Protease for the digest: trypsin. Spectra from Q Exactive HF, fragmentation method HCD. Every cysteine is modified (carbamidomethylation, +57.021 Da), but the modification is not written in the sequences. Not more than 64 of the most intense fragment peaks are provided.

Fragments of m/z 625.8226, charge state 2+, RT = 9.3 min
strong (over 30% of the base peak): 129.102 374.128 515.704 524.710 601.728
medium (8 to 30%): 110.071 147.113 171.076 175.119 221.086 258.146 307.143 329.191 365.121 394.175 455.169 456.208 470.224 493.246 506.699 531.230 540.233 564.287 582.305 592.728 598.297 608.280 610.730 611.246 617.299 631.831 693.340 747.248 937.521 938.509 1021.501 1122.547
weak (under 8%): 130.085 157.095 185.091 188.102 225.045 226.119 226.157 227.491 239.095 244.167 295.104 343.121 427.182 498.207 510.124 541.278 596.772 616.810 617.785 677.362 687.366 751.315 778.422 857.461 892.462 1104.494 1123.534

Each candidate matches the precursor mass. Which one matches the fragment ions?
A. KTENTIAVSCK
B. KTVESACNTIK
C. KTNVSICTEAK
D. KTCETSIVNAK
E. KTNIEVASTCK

Answer: A
A count of matched b and y ions gives 12 for A, 3 for B, 4 for C, 3 for D and 4 for E.

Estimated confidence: confident, 99%
Ions assigned: y1+ at 147.11 | y2+ at 307.14 | y3+ at 394.18 | y4+ at 493.25 | y5+ at 564.29 | y6+ at 677.36 | y7+ at 778.42 | y8+ at 892.46 | y9+ at 1021.50 | y10+ at 1122.55 | b6+ at 687.37 | b8+ at 857.46 | y1-H2O+ at 129.10 | y1-NH3+ at 130.09 | b4-NH3+ at 456.21 | parent-H2O++ at 616.81 | parent-NH3++ at 617.30 | int(AVS) at 258.15